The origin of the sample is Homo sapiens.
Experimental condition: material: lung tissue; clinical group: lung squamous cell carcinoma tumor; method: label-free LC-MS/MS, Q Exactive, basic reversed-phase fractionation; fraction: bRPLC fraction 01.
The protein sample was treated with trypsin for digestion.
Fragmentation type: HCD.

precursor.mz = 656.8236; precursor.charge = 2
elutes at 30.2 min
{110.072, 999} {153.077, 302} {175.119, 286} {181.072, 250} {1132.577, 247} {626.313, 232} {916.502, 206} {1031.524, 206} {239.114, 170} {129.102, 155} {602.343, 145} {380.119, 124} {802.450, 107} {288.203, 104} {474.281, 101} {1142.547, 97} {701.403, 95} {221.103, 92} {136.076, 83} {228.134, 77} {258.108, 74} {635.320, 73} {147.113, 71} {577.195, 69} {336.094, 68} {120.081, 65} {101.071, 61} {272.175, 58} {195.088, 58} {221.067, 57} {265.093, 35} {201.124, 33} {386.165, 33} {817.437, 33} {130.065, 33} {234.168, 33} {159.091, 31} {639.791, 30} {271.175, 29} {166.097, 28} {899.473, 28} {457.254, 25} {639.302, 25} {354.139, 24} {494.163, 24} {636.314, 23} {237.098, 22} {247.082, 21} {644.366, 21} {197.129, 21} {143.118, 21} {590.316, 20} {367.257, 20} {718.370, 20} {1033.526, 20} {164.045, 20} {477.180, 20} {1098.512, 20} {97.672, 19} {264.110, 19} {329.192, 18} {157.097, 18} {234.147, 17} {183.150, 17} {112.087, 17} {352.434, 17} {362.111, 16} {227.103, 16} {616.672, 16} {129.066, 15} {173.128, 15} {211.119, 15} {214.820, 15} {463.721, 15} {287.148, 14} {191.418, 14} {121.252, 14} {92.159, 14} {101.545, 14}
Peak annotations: y1 +R (175.119); y2 +L (288.203); y3 +W (474.281); y4 +Q (602.343); y5 +V (701.403); y6 +T (802.450); y7 +N (916.502); y8 +D (1031.524); y9 +T (1132.577); b1 +[Carbamyl]-H (181.072); y2-NH3 (271.175); y3-NH3 (457.254); y7-NH3 (899.473); b2-H2O (264.110); b4-NH3 (494.163); a1 (153.077); int. TV-CO (173.128); int. TV (201.124); int. VQ (228.134); imm Q (101.071); imm H (110.072); imm R-NH3 (112.087); imm W (159.091)
Peptide: [Carbamyl]-HTDNTVQWLR, 99%
Error: +0.5 ppm
Bond coverage: 9 of 9
Organism: Homo sapiens